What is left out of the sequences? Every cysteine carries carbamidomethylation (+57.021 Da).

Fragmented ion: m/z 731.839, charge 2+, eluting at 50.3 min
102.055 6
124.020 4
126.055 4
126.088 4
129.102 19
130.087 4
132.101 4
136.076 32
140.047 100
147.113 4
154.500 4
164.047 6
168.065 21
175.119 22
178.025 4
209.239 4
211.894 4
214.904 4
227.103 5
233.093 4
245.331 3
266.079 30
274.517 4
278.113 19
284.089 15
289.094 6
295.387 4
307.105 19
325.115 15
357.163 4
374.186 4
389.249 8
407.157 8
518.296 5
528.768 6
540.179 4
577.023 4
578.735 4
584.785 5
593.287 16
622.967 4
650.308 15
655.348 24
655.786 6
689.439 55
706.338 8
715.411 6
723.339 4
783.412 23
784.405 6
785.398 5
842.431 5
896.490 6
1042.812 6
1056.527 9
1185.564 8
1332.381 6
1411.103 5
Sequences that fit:
1. YNECIQHETLR | very high
Mods: only the fixed ones
Formula: C61H95N19O21S
Calculated monoisotopic mass: 1461.6671 Da
Share of listed intensity explained: 34%
Bonds covered: 9 of 10
Measured neutral mass: 1461.663 Da
Order not shown by the fragments: T9-L10
Peak identities: 102.055: Imm-E; 136.076: Imm-Y; 175.119: y1; 278.113: b2; 389.249: y3; 407.157: b3; 518.296: y4; 528.768: y8²⁺; 584.785: y9-NH3²⁺; 593.287: y9²⁺; 650.308: y10²⁺; 655.348: y5; 723.339: parent-NH3²⁺; 783.412: y6; 896.490: y7; 1056.527: y8; 1185.564: y9

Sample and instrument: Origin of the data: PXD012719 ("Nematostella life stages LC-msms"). Material from Nematostella vectensis was analysed. The proteins underwent trypsin digestion. The fragmentation method was HCD, and the measurements were made on Q Exactive.